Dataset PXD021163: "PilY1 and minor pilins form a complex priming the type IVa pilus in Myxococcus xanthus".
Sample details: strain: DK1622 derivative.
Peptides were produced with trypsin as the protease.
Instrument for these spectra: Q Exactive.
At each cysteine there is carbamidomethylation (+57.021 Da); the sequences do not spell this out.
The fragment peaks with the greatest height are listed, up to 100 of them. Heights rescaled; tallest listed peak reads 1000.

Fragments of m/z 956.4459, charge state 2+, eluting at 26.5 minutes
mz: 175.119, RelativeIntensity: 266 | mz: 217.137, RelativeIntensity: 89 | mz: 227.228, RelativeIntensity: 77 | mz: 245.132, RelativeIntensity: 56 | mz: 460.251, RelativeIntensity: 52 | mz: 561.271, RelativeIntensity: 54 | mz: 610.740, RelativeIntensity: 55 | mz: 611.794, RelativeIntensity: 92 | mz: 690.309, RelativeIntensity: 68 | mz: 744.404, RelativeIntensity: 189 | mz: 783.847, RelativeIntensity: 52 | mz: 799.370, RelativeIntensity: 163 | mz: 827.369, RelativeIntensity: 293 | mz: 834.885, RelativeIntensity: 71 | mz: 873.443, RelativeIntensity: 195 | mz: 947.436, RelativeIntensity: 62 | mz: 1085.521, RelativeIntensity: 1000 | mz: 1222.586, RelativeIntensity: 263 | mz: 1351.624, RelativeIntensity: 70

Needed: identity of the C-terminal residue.
It is arginine (R).

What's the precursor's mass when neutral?
Multiplying (m/z − 1.00728) by 2 gives a neutral mass of 1910.877 Da.

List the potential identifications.
MITSQEHPDEGQVAVDR, 0.99

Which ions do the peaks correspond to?
1085.52 = y(10); 827.37 = b(7); 175.12 = y(1); 1222.59 = y(11); 873.44 = y(8); 744.40 = y(7); 611.79 = y(11)++; 217.14 = a(2); 1351.62 = y(12); 690.31 = b(6); 947.44 = prec-H2O++; 245.13 = b(2); 561.27 = b(5); 460.25 = y(4)

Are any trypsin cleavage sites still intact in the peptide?
No, none.

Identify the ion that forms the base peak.
m/z 1085.521, ion y(10), the last 10 residues (PDEGQVAVDR), charge 1+.

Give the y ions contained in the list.
y1, y4, y7, y8, y10, y11 and y12.